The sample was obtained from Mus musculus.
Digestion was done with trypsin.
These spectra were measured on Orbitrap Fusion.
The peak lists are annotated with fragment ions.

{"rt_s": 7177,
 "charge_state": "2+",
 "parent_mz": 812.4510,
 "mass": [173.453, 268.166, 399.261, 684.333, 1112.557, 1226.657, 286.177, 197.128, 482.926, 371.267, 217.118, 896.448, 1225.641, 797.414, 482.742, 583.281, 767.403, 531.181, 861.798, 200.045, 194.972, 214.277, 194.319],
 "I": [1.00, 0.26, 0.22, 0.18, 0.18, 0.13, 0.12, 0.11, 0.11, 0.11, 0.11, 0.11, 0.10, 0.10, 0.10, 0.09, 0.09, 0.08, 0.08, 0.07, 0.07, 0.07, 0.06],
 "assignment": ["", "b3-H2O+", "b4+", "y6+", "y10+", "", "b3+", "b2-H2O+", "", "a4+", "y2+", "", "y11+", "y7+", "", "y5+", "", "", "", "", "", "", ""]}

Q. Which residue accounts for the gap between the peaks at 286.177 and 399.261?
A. gap=113.084; residue=leucine or isoleucine (L/I); residue mass=113.084

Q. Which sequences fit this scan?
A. LTALIESVLTTHQPT (prob. 99%)

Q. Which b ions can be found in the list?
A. b3 and b4.